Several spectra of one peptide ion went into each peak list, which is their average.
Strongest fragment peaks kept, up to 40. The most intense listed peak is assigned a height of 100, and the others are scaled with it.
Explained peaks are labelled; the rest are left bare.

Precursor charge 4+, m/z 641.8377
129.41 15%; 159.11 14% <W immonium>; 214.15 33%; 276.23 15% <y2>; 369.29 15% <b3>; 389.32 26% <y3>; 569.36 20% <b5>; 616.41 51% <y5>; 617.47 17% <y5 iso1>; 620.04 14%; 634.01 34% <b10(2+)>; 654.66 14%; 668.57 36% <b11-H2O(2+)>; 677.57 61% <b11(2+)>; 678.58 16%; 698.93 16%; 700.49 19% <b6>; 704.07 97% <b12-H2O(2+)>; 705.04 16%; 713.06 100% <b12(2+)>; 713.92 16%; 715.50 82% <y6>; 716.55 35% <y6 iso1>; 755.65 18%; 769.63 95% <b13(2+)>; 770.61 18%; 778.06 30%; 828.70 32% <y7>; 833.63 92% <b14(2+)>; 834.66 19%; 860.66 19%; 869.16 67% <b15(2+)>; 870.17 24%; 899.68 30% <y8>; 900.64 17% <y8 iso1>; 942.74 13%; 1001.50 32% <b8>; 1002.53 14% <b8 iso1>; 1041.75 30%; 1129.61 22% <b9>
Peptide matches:
1. RPDVTMWDQHSALQALVNILEK	confident
Modifications: none; Calculated monoisotopic mass: 2563.3217 Da

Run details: Sample: Zea mays. Which fragmentation method? HCD. Fragments were measured at unit resolution, so match them within 0.5 m/z.